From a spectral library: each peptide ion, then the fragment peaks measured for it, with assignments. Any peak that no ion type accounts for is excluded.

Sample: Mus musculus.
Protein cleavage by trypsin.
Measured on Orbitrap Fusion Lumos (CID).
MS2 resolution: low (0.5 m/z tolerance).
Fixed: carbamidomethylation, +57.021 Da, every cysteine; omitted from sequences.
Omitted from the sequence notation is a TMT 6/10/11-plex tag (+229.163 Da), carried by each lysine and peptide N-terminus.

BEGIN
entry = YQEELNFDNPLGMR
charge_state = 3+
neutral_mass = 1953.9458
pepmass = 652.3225
idx m/z abundance annotation
1 287.1 7 y5^2
2 363.2 35 y3
3 390.3 10 b4^2
4 475.2 24 y8^2
5 521.3 11 b2
6 523.5 8 y9-H2O^2
7 532.5 27 y9^2
8 568.2 10 b7-H2O^2
9 573.3 55 y5
10 577.3 100 b7^2
11 588.8 17 y10^2
12 622.2 10 a3
13 626.1 34 b8-H2O^2
14 634.7 33 b8^2
15 687.3 39 y6
16 691.9 22 b9^2
17 740.6 24 b10^2
18 779.3 70 b4
19 780.3 13 b4 isotope
20 797.0 18 b11^2
21 802.4 88 y7
22 825.5 28 b12^2
23 890.9 21 b13^2
24 892.5 44 b5
25 949.6 38 y8
26 1006.4 33 b6
27 1063.6 24 y9
28 1382.5 7 b9
END
Posterior probability: 0.99

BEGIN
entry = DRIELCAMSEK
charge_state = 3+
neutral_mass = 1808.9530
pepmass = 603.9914
idx m/z abundance annotation
1 372.4 16 b4^2
2 376.4 66 y1
3 505.3 26 y2
4 508.9 35 b6^2
5 544.4 44 b7^2
6 592.2 100 y3
7 593.3 13 y3 isotope
8 609.8 9 b8^2
9 653.4 20 b9^2
10 718.1 37 b10^2
11 723.4 32 y4
12 733.3 15 y10^2
13 794.4 17 y5
END
Posterior probability: 0.99

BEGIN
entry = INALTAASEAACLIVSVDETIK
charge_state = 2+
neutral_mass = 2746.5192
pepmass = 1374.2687
idx m/z abundance annotation
1 457.4 14 b2
2 528.3 29 b3
3 590.5 18 y3
4 641.3 41 b4
5 642.4 21 b4 isotope
6 719.3 51 y4
7 720.4 20 y4 isotope
8 742.4 38 b5
9 743.3 19 b5 isotope
10 795.5 25 b6-H2O
11 813.4 43 b6
12 814.4 19 b6 isotope
13 834.4 37 y5
14 835.4 20 y5 isotope
15 884.4 45 b7
16 885.3 23 b7 isotope
17 933.5 17 y6
18 1020.5 100 y7
19 1021.7 59 y7 isotope
20 1082.4 16 b9-H2O
21 1100.4 32 b9
22 1119.6 76 y8
23 1120.6 51 y8 isotope
24 1171.6 41 b10
25 1232.8 28 y9
26 1242.7 46 b11
27 1243.6 42 b11 isotope
28 1345.8 14 y10
29 1402.8 16 b12
30 1505.9 32 y11
31 1515.9 30 b13
32 1516.9 28 b13 isotope
33 1577.0 27 y12
34 1648.0 30 y13
35 1728.0 47 b15
36 1864.0 26 y15
37 1896.9 30 b17-NH3
END
Posterior probability: 0.99